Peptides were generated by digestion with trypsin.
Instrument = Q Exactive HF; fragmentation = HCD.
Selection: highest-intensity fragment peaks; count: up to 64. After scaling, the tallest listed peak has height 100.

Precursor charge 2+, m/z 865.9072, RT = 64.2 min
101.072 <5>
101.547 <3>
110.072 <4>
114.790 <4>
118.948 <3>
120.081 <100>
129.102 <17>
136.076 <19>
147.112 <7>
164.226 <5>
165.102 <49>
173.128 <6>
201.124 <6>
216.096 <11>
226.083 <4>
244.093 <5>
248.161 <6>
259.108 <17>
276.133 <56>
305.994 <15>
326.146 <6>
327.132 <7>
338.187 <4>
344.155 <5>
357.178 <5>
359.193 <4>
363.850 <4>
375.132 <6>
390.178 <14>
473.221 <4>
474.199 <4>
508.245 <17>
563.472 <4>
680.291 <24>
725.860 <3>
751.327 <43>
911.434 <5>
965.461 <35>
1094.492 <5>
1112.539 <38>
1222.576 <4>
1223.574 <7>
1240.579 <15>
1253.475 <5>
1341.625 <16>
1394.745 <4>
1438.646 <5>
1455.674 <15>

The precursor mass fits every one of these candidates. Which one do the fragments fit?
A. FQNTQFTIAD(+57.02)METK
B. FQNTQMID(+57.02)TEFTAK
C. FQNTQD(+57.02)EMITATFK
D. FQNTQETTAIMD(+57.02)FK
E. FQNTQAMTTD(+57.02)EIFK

A fits best. Matching b and y ions: 13 for A, 7 for B, 7 for C, 7 for D and 7 for E.

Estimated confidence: good, 85%
Peak labels:
ion	m/z
y1	147.112
y2	248.161
y4	508.245
y5	680.291
y6	751.327
y8	965.461
y9	1112.539
y10	1240.579
y11	1341.625
y12	1455.674
b2	276.133
b3	390.178
b10	1223.574
y1-H2O	129.102
y3-H2O	359.193
y10-H2O	1222.576
y12-NH3	1438.646
b2-NH3	259.108
b4-H2O	473.221
b4-NH3	474.199
internal NT	216.096
internal AD(+57.02)	244.093
internal QNT-H2O	326.146
internal QNT	344.155
internal IAD(+57.02)	357.178
internal AD(+57.02)M	375.132
imm. Q	101.072
imm. F	120.081